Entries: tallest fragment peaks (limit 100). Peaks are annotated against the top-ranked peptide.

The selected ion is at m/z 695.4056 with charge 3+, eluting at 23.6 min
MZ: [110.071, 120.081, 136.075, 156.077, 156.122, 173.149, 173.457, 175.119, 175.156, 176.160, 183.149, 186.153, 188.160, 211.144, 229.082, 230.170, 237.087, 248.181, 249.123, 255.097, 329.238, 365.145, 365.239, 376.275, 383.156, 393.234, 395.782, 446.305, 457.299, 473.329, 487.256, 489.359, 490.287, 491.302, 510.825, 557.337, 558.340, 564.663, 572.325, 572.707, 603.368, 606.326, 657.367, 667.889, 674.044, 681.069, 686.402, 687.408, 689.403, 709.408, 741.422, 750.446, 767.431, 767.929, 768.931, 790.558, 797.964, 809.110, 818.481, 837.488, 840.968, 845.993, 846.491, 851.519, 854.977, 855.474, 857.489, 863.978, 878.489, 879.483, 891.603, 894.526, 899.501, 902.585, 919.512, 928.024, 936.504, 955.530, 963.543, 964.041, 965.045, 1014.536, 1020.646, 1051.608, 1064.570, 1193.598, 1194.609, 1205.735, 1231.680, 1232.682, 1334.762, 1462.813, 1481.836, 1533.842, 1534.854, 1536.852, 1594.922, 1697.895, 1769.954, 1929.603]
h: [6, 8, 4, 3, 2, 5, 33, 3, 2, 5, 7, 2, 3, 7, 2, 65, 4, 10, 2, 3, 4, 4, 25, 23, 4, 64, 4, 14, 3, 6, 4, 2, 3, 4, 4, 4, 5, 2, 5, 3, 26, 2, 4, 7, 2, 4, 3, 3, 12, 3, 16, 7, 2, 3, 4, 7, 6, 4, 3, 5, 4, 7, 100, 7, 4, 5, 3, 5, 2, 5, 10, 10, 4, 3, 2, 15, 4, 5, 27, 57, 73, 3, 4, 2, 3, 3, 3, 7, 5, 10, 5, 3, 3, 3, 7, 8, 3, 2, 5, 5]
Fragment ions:
y1 376.275
y3 790.558
y3++ 395.782
y4 891.603
y4++ 446.305
y5 1020.646
y5++ 510.825
y7 1205.735
y8 1334.762
y8++ 667.889
y9 1481.836
y9++ 741.422
y10 1594.922
y10++ 797.964
y11++ 846.491
y11+++ 564.663
b1 393.234
b2 490.287
b3 603.368
b4 750.446
b5 879.483
b6 936.504
b7 1064.570
b8 1193.598
b11++ 854.977
y11-H2O++ 837.488
a1 365.239
p-H2O+++ 689.403
int. PL-CO 183.149
int. PL 211.144
int. PLFE 487.256
F immonium 120.081
Y immonium 136.075
intact tag 230.170
b11++ iso1 855.474
b8 iso1 1194.609
Peptide: [TMT6plex]-YPLFEGQETGK[TMT6plex]K[TMT6plex]
Est. probability: 99%
Mods: a TMT 6/10/11-plex tag on the N-terminus, a TMT 6/10/11-plex tag on K11 and a TMT 6/10/11-plex tag on K12 | Formula: C88[13C]12H157N18[15N]3O26 | Cleavages seen: 10 of 11 | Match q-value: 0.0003 | Precursor neutral mass: 2083.195 Da

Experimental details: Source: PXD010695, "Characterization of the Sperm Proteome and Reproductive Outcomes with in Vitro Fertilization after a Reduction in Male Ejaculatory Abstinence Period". The biological source of the sample is Homo sapiens. Recorded for this sample: material: sperm from semen; clinical group: normal. Proteolysis: trypsin. The measurements used Orbitrap Fusion as the mass spectrometer and HCD for fragmentation.